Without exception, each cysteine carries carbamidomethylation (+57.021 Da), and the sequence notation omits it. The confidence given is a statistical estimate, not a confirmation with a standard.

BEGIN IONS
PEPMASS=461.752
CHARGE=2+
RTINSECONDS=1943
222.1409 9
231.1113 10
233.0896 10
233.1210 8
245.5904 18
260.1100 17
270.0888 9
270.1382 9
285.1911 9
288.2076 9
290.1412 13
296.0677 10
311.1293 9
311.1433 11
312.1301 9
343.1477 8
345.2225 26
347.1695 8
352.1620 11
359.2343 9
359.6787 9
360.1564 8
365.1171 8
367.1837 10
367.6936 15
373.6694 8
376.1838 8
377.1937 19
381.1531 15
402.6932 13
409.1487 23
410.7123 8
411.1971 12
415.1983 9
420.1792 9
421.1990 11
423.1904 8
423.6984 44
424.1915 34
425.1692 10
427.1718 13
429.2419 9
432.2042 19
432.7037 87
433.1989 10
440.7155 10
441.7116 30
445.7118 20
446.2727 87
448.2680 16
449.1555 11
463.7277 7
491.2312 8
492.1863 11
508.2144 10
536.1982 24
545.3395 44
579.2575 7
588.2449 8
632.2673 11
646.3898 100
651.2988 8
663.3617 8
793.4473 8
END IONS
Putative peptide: EFTVSALR (99%)
PTMs: none; Chemical formula: C41H67N11O13; Monoisotopic mass: 921.4920 Da; Intensity explained: 26%; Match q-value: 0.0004; Protein: CDP-diacylglycerol--glycerol-3-phosphate 3-phosphatidyltransferase (CCNA_03002, A0A0H3CAH8); Location: 116-123; Taxon: Caulobacter vibrioides; Residues the ladder does not order: L7-R8
Assigned peaks: y2 at 288.2076, y3 at 359.2343, b3-H2O at 360.1564, y4-NH3 at 429.2419, y4 at 446.2727, y5 at 545.3395, y6 at 646.3898, y7 at 793.4473

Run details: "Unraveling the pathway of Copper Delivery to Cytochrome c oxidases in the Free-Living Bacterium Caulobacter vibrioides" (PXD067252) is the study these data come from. The material is from Caulobacter vibrioides NA1000. Experimental condition: strain: NA1000; material: whole cells. The protease here was trypsin. These spectra were measured on timsTOF Pro.